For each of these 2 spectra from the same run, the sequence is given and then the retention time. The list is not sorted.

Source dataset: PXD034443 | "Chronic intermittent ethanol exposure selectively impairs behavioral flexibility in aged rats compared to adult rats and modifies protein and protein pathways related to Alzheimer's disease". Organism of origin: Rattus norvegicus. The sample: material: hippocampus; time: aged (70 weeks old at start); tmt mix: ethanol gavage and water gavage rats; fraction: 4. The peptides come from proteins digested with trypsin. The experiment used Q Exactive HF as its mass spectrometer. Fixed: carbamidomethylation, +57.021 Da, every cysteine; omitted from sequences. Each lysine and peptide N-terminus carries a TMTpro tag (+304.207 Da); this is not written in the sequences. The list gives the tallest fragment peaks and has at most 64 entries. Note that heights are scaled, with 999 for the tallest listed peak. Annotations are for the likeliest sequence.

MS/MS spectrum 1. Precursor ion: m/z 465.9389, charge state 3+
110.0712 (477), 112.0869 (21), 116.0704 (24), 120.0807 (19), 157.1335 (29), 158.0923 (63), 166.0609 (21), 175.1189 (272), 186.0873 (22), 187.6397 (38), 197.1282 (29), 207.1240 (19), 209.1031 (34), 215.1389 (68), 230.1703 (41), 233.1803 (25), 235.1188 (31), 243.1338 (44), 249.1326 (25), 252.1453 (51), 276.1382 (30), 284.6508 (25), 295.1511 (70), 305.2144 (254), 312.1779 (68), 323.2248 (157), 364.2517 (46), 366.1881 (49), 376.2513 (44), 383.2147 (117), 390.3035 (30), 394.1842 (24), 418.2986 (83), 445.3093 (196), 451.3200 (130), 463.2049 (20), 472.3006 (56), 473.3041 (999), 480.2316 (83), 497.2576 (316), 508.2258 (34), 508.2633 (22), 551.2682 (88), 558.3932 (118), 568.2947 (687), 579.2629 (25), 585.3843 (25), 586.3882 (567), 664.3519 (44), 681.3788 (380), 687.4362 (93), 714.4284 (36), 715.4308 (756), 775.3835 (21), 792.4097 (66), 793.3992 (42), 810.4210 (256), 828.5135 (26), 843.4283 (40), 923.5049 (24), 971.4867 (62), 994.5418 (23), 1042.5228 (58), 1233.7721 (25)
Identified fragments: 175.12 = y1 +R; 312.18 = y2 +H; 383.21 = y3 +A; 497.26 = y4 +N; 249.13 = y4++; 568.29 = y5 +A; 284.65 = y5++; 681.38 = y6 +I; 810.42 = y7 +E; 923.50 = y8 +L; 994.54 = y9 +A; 473.30 = b2 +PA; 586.39 = b3 +L; 715.43 = b4 +E; 828.51 = b5 +I; 158.09 = y1-NH3; 295.15 = y2-NH3; 366.19 = y3-NH3; 480.23 = y4-NH3; 551.27 = y5-NH3; 276.14 = y5-NH3++; 664.35 = y6-NH3; 792.41 = y7-H2O; 793.40 = y7-NH3; 445.31 = a2; 558.39 = a3; 687.44 = a4; 186.09 = internal AN; 209.10 = internal AH; 215.14 = internal LE-CO; 243.13 = internal LE; 394.18 = internal ANAH; 110.07 = H immonium; 112.09 = R-NH3 immonium; 305.21 = cleaved tag
Best match: PALEIANAHR
Confidence in the match: 0.99
RT (min): 40.0

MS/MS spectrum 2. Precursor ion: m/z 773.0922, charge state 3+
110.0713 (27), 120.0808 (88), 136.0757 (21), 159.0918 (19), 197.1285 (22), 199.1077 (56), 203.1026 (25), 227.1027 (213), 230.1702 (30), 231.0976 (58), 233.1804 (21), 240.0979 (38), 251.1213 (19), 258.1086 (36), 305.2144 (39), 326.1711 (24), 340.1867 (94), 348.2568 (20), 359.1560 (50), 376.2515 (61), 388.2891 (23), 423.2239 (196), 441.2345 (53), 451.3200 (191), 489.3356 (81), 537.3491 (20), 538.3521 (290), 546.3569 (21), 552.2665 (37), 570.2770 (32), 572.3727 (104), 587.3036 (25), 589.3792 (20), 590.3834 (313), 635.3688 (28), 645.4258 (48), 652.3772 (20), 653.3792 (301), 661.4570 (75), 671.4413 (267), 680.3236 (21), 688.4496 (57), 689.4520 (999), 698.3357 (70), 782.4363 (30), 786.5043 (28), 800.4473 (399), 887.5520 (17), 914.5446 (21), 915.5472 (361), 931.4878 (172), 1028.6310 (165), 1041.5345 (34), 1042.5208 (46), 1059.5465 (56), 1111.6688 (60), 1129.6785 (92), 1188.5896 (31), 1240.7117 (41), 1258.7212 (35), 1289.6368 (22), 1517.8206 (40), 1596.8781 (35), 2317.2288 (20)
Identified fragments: 451.32 = y1 +K; 538.35 = y2 +S; 653.38 = y3 +D; 800.45 = y4 +F; 931.49 = y5 +M; 1059.55 = y6 +Q; 1188.59 = y7 +Q[Deamidated]; 1289.64 = y8 +T; 376.25 = b1 +A; 489.34 = b2 +L; 590.38 = b3 +T; 689.45 = b4 +V; 786.50 = b5 +P; 915.55 = b6 +E; 1028.63 = b7 +L; 1129.68 = b8 +T; 1258.72 = b9 +Q[Deamidated]; 1517.82 = b11 +QM; 635.37 = y3-H2O; 782.44 = y4-H2O; 1041.53 = y6-H2O; 1042.52 = y6-NH3; 572.37 = b3-H2O; 671.44 = b4-H2O; 1111.67 = b8-H2O; 1240.71 = b9-H2O; 348.26 = a1; 661.46 = a4; 887.55 = a6; 197.13 = internal VP; 199.11 = internal PE-CO; 203.10 = internal TQ[Deamidated]-CO; 227.10 = internal PE; 231.10 = internal TQ[Deamidated]; 258.11 = internal Q[Deamidated]Q; 326.17 = internal VPE; 340.19 = internal PEL; 359.16 = internal TQ[Deamidated]Q; 441.23 = internal PELT; 570.28 = internal PELTQ[Deamidated]; 698.34 = internal PELTQ[Deamidated]Q; 120.08 = F immonium; 305.21 = cleaved tag
Best match: ALTVPELTQ[Deamidated]QMFDSK
Confidence in the match: 0.99
RT (min): 94.0